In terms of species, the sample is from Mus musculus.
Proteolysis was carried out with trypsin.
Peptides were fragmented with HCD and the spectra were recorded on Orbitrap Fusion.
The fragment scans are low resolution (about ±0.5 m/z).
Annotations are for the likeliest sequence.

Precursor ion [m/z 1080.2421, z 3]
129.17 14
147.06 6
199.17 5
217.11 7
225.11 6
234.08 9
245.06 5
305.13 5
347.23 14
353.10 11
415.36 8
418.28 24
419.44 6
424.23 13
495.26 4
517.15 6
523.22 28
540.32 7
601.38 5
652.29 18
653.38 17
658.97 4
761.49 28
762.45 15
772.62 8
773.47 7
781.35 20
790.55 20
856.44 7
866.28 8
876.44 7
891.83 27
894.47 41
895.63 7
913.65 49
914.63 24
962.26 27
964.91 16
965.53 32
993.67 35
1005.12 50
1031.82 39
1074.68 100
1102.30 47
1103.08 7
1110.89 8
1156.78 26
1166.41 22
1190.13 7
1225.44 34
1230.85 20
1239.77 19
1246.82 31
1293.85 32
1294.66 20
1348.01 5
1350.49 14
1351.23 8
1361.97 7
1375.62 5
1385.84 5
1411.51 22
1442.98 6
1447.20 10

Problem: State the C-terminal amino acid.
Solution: K, that is, lysine.

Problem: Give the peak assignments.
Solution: 1074.68 (parent-H2O^3), 1005.12 (y26^3), 1102.30 (b19^2), 1031.82 (b27^3), 1225.44 (y21^2), 1293.85 (y22^2), 761.49 (y7), 523.22 (b5-NH3), 891.83 (y15^2), 962.26 (y25^3), 1156.78 (y20^2), 418.28 (y4), 1411.51 (b24^2 or y12), 1166.41 (b20^2), 1230.85 (b21-H2O^2), 790.55 (b7), 1239.77 (b21^2), 964.91 (b25^3), 762.45 (y7 iso1), 347.23 (y3), 129.17 (y1-H2O), 1350.49 (y23^2), 1447.20 (b25^2), 234.08 (y2), 772.62 (b7-H2O), 1361.97 (b23^2), 540.32 (b5), 217.11 (y2-NH3), 1442.98 (y25^2), 419.44 (y4 iso1), 147.06 (y1), 199.17 (a2)

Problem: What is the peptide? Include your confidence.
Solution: ILKGQLHHNTGEETRLEMDKFPFVALSK [very high, 99%]

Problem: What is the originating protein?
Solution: Alkaline phosphatase, tissue-nonspecific isozyme (Alpl, P09242), residues 72 to 99 (other genes whose proteins hold it: 1).